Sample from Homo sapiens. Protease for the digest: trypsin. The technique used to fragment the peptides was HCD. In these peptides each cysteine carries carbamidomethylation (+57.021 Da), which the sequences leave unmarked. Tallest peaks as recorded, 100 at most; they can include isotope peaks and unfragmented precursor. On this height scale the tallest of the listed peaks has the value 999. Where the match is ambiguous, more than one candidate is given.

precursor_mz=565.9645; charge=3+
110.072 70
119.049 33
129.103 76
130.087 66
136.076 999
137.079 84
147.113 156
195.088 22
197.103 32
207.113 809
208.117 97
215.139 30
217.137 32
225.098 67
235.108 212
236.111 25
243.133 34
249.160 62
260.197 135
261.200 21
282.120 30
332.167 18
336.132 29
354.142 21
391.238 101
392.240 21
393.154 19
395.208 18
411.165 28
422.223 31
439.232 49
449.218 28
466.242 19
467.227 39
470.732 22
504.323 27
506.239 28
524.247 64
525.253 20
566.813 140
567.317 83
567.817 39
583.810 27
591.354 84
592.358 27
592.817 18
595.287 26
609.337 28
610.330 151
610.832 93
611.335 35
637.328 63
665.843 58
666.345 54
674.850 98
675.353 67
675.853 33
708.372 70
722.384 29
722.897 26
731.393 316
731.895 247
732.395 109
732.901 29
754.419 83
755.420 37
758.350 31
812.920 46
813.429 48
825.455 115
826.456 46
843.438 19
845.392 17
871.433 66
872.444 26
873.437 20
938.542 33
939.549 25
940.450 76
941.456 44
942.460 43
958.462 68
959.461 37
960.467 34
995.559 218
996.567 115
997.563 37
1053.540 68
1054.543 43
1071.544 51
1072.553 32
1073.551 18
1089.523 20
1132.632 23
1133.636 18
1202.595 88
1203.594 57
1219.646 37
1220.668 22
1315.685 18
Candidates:
- AYLESHGLAYSIMIK	0.99
Formula: C78H122N18O22S; Mass error: +0.9 ppm; Bond coverage: 14 of 14; Species: Homo sapiens; Stretches of unproven order: none
Assigned peaks: Y immonium at 136.08, a2 at 207.11, y13²⁺ at 731.39, y13²⁺+i at 731.90, y9 at 995.56, b2 at 235.11, y1 at 147.11, y11²⁺ at 610.33, y2 at 260.20, y9+i at 996.57, y7 at 825.46, y13²⁺+2i at 732.40, y3 at 391.24, y12²⁺ at 674.85, a2+i at 208.12, y11²⁺+i at 610.83, y5 at 591.35, Y immonium+i at 137.08, y6 at 754.42, y1-H2O at 129.10, H immonium at 110.07, internal SH at 225.10, y12²⁺+i at 675.35, y1-NH3 at 130.09, b8 at 871.43, y12-H2O²⁺ at 665.84, y12-H2O²⁺+i at 666.35, y14²⁺+i at 813.43, y7+i at 826.46, y14²⁺ at 812.92, internal LESH at 467.23, y6+i at 755.42, y9+2i at 997.56, y11 at 1219.65, y11²⁺+2i at 611.34, internal LE at 243.13, y8 at 938.54, y12²⁺+2i at 675.85, internal SH-CO at 197.10, b7 at 758.35, internal LE-CO at 215.14, internal SHG at 282.12, y13-H2O²⁺ at 722.38, internal ESH-H2O at 336.13, y13²⁺+3i at 732.90, internal ESHG at 411.17, y4 at 504.32, y5+i at 592.36, b8+i at 872.44, b2+i at 236.11, y8+i at 939.55, y10 at 1132.63, internal HG at 195.09, internal ESH at 354.14, y2+i at 261.20, y3+i at 392.24, a8 at 843.44, internal SIM at 332.17, y10+i at 1133.64